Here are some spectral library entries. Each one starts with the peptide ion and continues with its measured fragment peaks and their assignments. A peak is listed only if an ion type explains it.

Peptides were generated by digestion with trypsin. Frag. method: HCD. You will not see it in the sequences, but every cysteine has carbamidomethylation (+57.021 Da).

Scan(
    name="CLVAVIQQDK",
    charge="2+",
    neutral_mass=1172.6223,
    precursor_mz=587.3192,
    mz_array=np.array([101.072, 129.103, 130.087, 133.044, 147.114, 246.128, 262.141, 270.182, 274.123, 373.193, 390.198, 444.232, 500.244, 501.232, 518.260, 631.347, 730.416, 801.450, 900.518]),
    intensity_array=np.array([11, 29, 15, 14, 24, 100, 6, 7, 47, 24, 7, 8, 6, 9, 11, 18, 17, 49, 49]),
    annotation=["Q immonium", "y1-H2O", "y1-NH3", "a1", "y1", "a2", "y2", "int. VAV", "b2", "b3", "y3", "b4", "y4-H2O", "y4-NH3", "y4", "y5", "y6", "y7", "y8"]
)
How sure: 99%

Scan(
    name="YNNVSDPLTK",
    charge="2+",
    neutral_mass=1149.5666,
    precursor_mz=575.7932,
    mz_array=np.array([129.103, 130.086, 136.076, 147.113, 230.151, 248.161, 261.088, 278.114, 294.181, 312.193, 392.157, 413.201, 440.287, 458.298, 573.325, 660.359, 759.416, 873.468, 987.504]),
    intensity_array=np.array([100, 8, 97, 23, 25, 25, 9, 25, 5, 6, 13, 19, 5, 57, 6, 34, 10, 17, 6]),
    annotation=["y1-H2O", "y1-NH3", "Y immonium", "y1", "y2-H2O", "y2", "b2-NH3", "b2", "int. PLT-H2O", "int. PLT", "b3", "int. SDPL", "y4-H2O", "y4", "y5", "y6", "y7", "y8", "y9"]
)
How sure: 99%

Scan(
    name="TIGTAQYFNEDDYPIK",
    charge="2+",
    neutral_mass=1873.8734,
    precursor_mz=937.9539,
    mz_array=np.array([101.072, 129.103, 130.087, 136.076, 147.113, 187.145, 215.140, 272.161, 357.250, 358.173, 373.208, 426.239, 520.314, 635.340, 750.367, 879.409, 993.446, 1140.527, 1303.576, 1413.643, 1414.609, 1431.648]),
    intensity_array=np.array([15, 16, 8, 43, 26, 100, 35, 15, 53, 9, 7, 10, 32, 17, 9, 12, 25, 50, 47, 7, 14, 12]),
    annotation=["Q immonium", "y1-H2O", "y1-NH3", "Y immonium", "y1", "a2", "b2", "b3", "y3", "int. GTAQ", "b4", "b5-H2O", "y4", "y5", "y6", "y7", "y8", "y9", "y10", "y11-H2O", "y11-NH3", "y11"]
)
How sure: 90%

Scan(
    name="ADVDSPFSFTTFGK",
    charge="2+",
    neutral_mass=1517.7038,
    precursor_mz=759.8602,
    mz_array=np.array([120.081, 129.102, 130.086, 147.113, 159.076, 186.123, 187.071, 187.108, 204.135, 286.140, 351.202, 452.246, 459.226, 516.265, 553.302, 700.368, 787.401, 934.455, 1031.518, 1118.541, 1233.580]),
    intensity_array=np.array([100, 52, 20, 45, 20, 14, 39, 17, 20, 15, 17, 20, 21, 18, 28, 27, 59, 17, 98, 19, 46]),
    annotation=["F immonium", "y1-H2O", "y1-NH3", "y1", "a2", "y2-H2O", "b2", "y2-NH3", "y2", "b3", "y3", "y4", "y8-NH3 2+", "y9 2+", "y5", "y6", "y7", "y8", "y9", "y10", "y11"]
)
How sure: 99%

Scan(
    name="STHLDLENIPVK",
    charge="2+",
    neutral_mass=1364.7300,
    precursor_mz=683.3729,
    mz_array=np.array([110.071, 129.102, 130.087, 147.112, 308.135, 326.145, 343.234, 439.230, 456.323, 554.260, 589.333, 667.339, 699.392, 796.391, 812.483, 910.435, 927.514, 1023.519, 1040.603]),
    intensity_array=np.array([57, 49, 24, 58, 22, 60, 100, 14, 8, 18, 63, 8, 9, 14, 23, 35, 62, 32, 56]),
    annotation=["H immonium", "y1-H2O", "y1-NH3", "y1", "b3-H2O", "b3", "y3", "b4", "y4", "b5", "y10 2+", "b6", "y6", "b7", "y7", "b8", "y8", "b9", "y9"]
)
How sure: 99%